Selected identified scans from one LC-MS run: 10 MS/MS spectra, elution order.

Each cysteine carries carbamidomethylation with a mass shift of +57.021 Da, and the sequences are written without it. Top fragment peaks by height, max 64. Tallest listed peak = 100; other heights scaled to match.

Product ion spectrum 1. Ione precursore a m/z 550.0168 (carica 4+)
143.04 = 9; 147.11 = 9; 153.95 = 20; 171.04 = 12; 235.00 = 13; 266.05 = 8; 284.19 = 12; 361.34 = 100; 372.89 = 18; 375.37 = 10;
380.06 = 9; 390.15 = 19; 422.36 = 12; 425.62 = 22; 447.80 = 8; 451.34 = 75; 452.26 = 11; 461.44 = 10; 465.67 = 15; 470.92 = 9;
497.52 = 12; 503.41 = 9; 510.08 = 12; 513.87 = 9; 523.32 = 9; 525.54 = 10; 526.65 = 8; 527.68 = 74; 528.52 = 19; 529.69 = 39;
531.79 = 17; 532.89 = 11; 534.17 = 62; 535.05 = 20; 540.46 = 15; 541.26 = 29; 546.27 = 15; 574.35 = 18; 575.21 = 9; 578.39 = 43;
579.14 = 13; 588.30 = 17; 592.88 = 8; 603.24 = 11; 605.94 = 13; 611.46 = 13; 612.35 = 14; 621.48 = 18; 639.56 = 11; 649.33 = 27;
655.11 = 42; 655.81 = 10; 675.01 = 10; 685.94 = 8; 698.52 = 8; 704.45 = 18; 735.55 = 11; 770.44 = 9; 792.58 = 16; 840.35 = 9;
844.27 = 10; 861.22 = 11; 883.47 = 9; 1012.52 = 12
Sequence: SM[Oxidation]IEHNDITKEDEELLHK
Assignment confidence: 0.99
Modifications: oxidation on M2 | Bonds covered: 13 of 17
Labelled peaks: y1 at 147.11; b2 at 235.00; y2 at 284.19; b7^2 at 422.36; b9^2 at 529.69; y10^2 at 621.48; y5 at 639.56; y16^3 at 655.11; y17-NH3^3 at 698.52; y12^2 at 735.55; y13^2 at 792.58; b14^2 at 844.27; y14^2 at 861.22; y7 at 883.47; y8 at 1012.52

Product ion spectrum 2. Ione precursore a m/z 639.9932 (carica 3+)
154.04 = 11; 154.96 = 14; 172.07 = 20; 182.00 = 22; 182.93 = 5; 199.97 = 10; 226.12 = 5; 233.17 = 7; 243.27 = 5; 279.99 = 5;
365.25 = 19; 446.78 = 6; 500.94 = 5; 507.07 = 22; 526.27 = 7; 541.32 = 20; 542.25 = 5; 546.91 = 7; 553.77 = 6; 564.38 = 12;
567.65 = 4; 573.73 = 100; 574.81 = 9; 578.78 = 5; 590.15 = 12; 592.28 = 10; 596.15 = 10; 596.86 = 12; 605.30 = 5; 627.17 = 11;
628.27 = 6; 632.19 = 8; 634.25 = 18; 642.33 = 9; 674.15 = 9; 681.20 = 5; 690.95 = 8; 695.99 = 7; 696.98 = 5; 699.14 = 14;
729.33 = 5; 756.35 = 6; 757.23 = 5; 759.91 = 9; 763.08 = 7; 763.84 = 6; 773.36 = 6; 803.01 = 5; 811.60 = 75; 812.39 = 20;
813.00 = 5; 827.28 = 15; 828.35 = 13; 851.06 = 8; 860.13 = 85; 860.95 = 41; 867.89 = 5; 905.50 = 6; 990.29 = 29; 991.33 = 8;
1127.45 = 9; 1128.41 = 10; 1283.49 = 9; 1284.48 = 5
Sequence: QAPPGAIGVHYAETGFFR
Assignment confidence: 0.99
Modifications: none | Bonds covered: 11 of 17
Labelled peaks: a2 at 172.07; b2-H2O at 182.00; b2 at 199.97; b3-NH3 at 279.99; y4 at 526.27; y15^3 at 541.32; y9^2 at 564.38; y16^3 at 573.73; y5 at 627.17; y5 isotope at 628.27; precursor-H2O^3 at 634.25; y11^2 at 642.33; b8-H2O at 674.15; y12^2 at 699.14; y6 at 756.35; y14^2 at 763.08; b9-H2O at 773.36; y15^2 at 811.60; y7 at 827.28; y16-H2O^2 at 851.06; y16^2 at 860.13; y8 at 990.29; y8 isotope at 991.33; y9 at 1127.45; y11 at 1283.49; y11 isotope at 1284.48

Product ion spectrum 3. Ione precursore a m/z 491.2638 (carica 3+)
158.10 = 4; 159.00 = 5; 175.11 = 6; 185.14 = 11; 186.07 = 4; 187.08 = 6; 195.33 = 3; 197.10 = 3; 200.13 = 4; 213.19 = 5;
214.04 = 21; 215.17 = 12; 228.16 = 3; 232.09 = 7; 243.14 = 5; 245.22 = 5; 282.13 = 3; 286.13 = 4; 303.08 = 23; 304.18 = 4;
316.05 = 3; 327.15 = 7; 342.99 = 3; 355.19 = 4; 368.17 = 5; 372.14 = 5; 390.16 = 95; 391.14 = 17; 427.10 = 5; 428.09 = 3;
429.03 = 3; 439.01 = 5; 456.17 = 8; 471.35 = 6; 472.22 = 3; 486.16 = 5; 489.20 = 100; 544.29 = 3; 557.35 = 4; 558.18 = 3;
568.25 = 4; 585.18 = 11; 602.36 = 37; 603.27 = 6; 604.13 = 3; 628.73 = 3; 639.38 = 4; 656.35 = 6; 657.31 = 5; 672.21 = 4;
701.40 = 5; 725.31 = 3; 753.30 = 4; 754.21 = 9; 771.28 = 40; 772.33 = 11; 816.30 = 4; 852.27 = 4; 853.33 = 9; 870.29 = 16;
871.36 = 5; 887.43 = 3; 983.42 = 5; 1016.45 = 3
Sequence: VNIEEADVLVSAGR
Assignment confidence: 0.99
Modifications: none | Bonds covered: 12 of 13
Labelled peaks: y1 at 175.11; b2 at 214.04; y2 at 232.09; y3-NH3 at 286.13; y3 at 303.08; b3 at 327.15; y4-H2O at 372.14; y4 at 390.16; y4 isotope at 391.14; b4 at 456.17; y5 at 489.20; b5 at 585.18; y6 at 602.36; y6 isotope at 603.27; b6 at 656.35; y7 at 701.40; b7-H2O at 753.30; b7-NH3 at 754.21; b7 at 771.28; b7 isotope at 772.33; y8 at 816.30; b8-NH3 at 853.33; b8 at 870.29; b8 isotope at 871.36; y9 at 887.43; b9 at 983.42; y10 at 1016.45

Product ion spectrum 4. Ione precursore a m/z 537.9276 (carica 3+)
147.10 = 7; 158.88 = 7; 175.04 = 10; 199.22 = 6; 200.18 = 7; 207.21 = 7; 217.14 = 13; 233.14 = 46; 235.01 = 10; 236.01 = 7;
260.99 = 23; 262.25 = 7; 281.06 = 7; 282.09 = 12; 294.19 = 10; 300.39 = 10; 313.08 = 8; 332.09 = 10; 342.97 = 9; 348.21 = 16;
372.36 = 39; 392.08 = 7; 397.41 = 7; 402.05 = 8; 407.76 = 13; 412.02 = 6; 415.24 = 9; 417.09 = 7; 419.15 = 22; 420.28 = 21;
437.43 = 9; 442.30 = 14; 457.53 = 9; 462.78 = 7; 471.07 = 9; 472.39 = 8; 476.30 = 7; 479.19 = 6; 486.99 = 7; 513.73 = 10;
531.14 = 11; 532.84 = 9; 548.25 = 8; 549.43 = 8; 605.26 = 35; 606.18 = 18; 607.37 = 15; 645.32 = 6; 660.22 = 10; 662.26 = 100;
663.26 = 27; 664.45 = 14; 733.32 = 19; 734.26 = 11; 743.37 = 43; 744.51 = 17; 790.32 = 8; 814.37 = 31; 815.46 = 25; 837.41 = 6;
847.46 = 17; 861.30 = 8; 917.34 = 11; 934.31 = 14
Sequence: FSMIGAASNAGGEMLR
Assignment confidence: 0.99
Modifications: none | Bonds covered: 10 of 15
Labelled peaks: y1 at 175.04; a2 at 207.21; b2-H2O at 217.14; b2 at 235.01; y3 at 419.15; b4 at 479.19; b12^2 at 532.84; y4 at 548.25; y5 at 605.26; y5 isotope at 606.18; y6-NH3 at 645.32; b7-H2O at 660.22; y6 at 662.26; y6 isotope at 663.26; y7 at 733.32; y7 isotope at 734.26; y8 at 847.46; b9-H2O at 861.30; y9-NH3 at 917.34; y9 at 934.31

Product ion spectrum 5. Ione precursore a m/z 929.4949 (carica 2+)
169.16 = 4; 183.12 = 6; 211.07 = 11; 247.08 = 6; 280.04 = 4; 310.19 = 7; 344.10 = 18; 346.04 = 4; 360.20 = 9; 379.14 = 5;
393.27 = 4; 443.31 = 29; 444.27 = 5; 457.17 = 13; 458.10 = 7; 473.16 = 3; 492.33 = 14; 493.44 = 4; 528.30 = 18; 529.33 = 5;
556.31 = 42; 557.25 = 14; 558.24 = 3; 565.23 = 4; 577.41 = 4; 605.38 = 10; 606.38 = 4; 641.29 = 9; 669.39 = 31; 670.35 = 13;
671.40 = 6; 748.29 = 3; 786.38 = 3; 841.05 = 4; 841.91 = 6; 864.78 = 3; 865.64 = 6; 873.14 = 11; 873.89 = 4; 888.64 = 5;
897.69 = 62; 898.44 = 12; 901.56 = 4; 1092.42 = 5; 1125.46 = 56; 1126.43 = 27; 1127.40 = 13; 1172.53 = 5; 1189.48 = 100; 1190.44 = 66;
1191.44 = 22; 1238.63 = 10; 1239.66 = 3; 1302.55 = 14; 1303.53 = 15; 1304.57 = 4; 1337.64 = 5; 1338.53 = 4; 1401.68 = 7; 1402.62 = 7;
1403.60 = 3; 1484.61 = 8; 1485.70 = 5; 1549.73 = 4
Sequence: IPVM[Oxidation]VIPTNEELM[Oxidation]IAR
Assignment confidence: 0.99
Modifications: oxidation on M4 and oxidation on M13 | Bonds covered: 6 of 15
Labelled peaks: a2 at 183.12; b2 at 211.07; b3 at 310.19; b4 at 457.17; a5 at 528.30; b5 at 556.31; b5 isotope at 557.25; a6 at 641.29; b6 at 669.39; b6 isotope at 670.35; y15^2 at 873.14; y10-NH3 at 1172.53; y10 at 1189.48; y10 isotope at 1190.44; y11 at 1302.55; y12 at 1401.68; y12 isotope at 1402.62

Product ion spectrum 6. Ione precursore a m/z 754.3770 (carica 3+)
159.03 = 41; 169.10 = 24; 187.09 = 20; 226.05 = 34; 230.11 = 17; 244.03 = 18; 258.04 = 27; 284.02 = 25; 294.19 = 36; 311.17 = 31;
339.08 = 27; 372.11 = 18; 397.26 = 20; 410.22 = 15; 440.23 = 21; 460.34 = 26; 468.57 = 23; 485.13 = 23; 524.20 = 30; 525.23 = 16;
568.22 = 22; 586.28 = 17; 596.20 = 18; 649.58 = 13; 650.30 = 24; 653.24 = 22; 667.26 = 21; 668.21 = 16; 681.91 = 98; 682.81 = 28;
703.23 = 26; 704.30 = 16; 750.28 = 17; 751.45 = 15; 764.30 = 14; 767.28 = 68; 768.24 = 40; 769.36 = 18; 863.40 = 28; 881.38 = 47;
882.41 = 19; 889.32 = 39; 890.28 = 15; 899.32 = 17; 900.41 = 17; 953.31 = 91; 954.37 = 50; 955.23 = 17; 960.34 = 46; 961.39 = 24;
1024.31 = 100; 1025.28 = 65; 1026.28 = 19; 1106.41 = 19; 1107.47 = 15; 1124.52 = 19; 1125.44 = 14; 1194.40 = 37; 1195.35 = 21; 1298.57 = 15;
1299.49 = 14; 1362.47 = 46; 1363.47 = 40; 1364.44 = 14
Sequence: GGEQLTVTLPAGIAWNETEM[Oxidation]K
Assignment confidence: 0.99
Modifications: oxidation on M20 | Bonds covered: 13 of 20
Labelled peaks: imm. W at 159.03; b3-H2O at 226.05; b3 at 244.03; y2 at 294.19; b4 at 372.11; b5 at 485.13; y4 at 524.20; b6-H2O at 568.22; b6 at 586.28; y5 at 653.24; b7-H2O at 667.26; y12^2 at 681.91; y6-NH3 at 750.28; y6 at 767.28; y6 isotope at 768.24; b9-H2O at 881.38; y16^2 at 889.32; b9 at 899.32; y7 at 953.31; y7 isotope at 954.37; y8 at 1024.31; y8 isotope at 1025.28; b12 at 1124.52; b12 isotope at 1125.44; y10 at 1194.40; y10 isotope at 1195.35; y12 at 1362.47; y12 isotope at 1363.47

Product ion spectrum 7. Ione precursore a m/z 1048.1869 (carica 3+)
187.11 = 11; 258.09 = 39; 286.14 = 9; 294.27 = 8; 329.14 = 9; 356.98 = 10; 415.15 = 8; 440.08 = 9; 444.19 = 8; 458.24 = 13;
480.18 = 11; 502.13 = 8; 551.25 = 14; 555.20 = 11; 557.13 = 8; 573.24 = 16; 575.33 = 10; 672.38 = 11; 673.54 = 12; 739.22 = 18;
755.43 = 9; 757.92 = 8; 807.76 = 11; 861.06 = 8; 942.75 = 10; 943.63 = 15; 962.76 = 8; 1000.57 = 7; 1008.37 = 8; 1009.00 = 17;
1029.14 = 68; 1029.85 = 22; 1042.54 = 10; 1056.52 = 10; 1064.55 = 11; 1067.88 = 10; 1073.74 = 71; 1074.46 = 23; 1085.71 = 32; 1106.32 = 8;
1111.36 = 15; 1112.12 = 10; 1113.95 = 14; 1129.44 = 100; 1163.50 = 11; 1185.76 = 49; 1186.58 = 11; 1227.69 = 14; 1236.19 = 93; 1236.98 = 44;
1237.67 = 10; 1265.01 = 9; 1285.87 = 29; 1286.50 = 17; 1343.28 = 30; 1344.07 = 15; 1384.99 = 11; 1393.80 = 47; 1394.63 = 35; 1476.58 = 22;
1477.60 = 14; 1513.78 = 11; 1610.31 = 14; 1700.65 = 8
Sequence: AGEVTDVTLSIGDAISHPNTAEHYIAWFK
Assignment confidence: 0.99
Modifications: none | Bonds covered: 16 of 28
Labelled peaks: b3 at 258.09; y2 at 294.27; a4 at 329.14; b4 at 356.98; b5-H2O at 440.08; b5 at 458.24; y3 at 480.18; y4 at 551.25; b6-H2O at 555.20; b6 at 573.24; b7 at 672.38; b8-H2O at 755.43; y16^2 at 942.75; y26^3 at 962.76; y17^2 at 1000.57; y18^2 at 1029.14; precursor-H2O^3 at 1042.54; y19^2 at 1085.71; y20^2 at 1129.44; y21^2 at 1185.76; y22^2 at 1236.19; y23^2 at 1285.87; y24^2 at 1343.28; y25^2 at 1393.80; y12 at 1476.58; y12 isotope at 1477.60; y14 at 1700.65

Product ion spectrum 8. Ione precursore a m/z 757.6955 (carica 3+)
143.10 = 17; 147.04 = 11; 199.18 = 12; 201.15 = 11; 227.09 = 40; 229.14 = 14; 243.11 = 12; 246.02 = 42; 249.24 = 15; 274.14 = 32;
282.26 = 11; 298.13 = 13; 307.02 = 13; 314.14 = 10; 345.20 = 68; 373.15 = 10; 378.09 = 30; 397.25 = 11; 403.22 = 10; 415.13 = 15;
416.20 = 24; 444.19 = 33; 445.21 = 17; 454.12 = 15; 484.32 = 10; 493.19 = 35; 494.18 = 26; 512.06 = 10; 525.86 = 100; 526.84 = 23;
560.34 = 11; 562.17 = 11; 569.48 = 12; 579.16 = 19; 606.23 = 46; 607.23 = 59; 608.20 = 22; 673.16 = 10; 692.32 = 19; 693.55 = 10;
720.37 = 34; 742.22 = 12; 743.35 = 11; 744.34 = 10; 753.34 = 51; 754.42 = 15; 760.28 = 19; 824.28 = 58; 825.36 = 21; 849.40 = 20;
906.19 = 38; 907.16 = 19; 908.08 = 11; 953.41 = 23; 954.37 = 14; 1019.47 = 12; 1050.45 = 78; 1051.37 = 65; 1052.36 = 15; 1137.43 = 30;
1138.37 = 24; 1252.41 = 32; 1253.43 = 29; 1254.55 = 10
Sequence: CLAVYIEGLDSPEAFIDACK
Assignment confidence: 0.99
Modifications: only the fixed ones | Bonds covered: 17 of 19
Labelled peaks: y1 at 147.04; a2 at 246.02; b2 at 274.14; y2 at 307.02; b3 at 345.20; y3 at 378.09; a4 at 416.20; b4 at 444.19; y4 at 493.19; y9^2 at 525.86; y10-H2O^2 at 560.34; y10^2 at 569.48; y5 at 606.23; b5 at 607.23; b5 isotope at 608.20; a6 at 692.32; b6 at 720.37; y6 at 753.34; y6 isotope at 754.42; b14^2 at 760.28; y7 at 824.28; y7 isotope at 825.36; b7 at 849.40; y8 at 953.41; y8 isotope at 954.37; b9 at 1019.47; y9 at 1050.45; y9 isotope at 1051.37; y10 at 1137.43; y10 isotope at 1138.37; y11 at 1252.41; y11 isotope at 1253.43

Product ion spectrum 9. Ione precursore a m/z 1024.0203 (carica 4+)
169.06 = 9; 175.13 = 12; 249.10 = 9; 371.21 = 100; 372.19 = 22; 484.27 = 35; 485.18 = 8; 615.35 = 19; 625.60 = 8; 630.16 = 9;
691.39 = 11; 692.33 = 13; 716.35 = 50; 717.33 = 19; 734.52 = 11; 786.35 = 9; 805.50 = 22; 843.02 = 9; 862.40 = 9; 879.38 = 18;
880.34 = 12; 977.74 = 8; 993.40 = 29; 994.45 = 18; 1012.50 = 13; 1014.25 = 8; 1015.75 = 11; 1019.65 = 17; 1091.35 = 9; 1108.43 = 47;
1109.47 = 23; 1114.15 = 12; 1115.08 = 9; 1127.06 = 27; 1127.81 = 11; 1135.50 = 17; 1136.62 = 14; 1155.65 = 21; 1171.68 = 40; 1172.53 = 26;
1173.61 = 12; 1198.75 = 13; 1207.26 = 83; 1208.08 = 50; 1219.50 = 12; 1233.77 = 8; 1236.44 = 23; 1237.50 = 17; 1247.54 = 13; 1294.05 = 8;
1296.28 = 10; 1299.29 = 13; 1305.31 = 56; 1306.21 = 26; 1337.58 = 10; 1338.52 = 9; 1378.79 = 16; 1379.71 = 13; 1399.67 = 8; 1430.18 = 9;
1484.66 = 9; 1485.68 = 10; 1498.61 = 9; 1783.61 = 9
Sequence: KTTIFTLGSADYTVEGVAMKLDAPVFTQDNYTMLPVR
Assignment confidence: 0.99
Modifications: none | Bonds covered: 23 of 36
Labelled peaks: y1 at 175.13; y3 at 371.21; y3 isotope at 372.19; y4 at 484.27; y4 isotope at 485.18; y5 at 615.35; b6 at 692.33; y6 at 716.35; y6 isotope at 717.33; b7 at 805.50; b16^2 at 843.02; b8 at 862.40; y7 at 879.38; y7 isotope at 880.34; y8 at 993.40; y8 isotope at 994.45; y9 at 1108.43; y9 isotope at 1109.47; b21^2 at 1114.15; b11 at 1135.50; b11 isotope at 1136.62; y20^2 at 1155.65; b22^2 at 1171.68; b23^2 at 1207.26; y10-NH3 at 1219.50; y22^2 at 1233.77; y10 at 1236.44; y10 isotope at 1237.50; b25-H2O^2 at 1296.28; b25^2 at 1305.31; y11 at 1337.58; y11 isotope at 1338.52; b26^2 at 1378.79; b13 at 1399.67; y12 at 1484.66; b14 at 1498.61

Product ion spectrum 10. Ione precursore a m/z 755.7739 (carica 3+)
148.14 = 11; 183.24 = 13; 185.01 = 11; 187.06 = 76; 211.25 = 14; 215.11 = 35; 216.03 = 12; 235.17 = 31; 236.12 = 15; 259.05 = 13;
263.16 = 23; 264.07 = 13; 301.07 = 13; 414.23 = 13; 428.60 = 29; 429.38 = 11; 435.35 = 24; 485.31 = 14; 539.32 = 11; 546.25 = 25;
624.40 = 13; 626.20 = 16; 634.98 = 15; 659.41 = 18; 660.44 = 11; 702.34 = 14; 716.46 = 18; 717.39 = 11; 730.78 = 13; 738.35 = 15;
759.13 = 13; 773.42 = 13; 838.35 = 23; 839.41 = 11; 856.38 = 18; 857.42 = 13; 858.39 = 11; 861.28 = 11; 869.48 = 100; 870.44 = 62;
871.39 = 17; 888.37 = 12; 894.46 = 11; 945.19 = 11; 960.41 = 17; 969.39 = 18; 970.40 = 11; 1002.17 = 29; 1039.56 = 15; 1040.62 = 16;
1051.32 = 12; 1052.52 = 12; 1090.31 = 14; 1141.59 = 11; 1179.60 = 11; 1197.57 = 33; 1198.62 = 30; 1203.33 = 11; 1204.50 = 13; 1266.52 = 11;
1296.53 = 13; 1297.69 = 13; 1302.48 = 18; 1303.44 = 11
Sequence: TIEDGQIVIVGTGLPLIGASLAK
Assignment confidence: 0.90
Modifications: none | Bonds covered: 8 of 22
Labelled peaks: a2 at 187.06; b2 at 215.11; y9^2 at 435.35; y6 at 546.25; b6-H2O at 626.20; y7 at 659.41; b15-H2O^2 at 738.35; b8-H2O at 838.35; b8-H2O isotope at 839.41; b8 at 856.38; y9 at 869.48; y9 isotope at 870.44; b9 at 969.39; b9 isotope at 970.40; y11 at 1039.56; y13 at 1197.57; y13 isotope at 1198.62

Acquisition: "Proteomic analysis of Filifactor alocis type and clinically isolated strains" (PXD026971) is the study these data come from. This one is from Filifactor alocis. Recorded for this sample: material: cells; medium: fastidious anaerobe agar; time: 3 days; extract: tryptic digest (PreOmics iST). The peptides result from digestion with trypsin. Acquisition: HCD on Orbitrap Fusion. Fragment masses are of low resolution, good to about 0.5 m/z.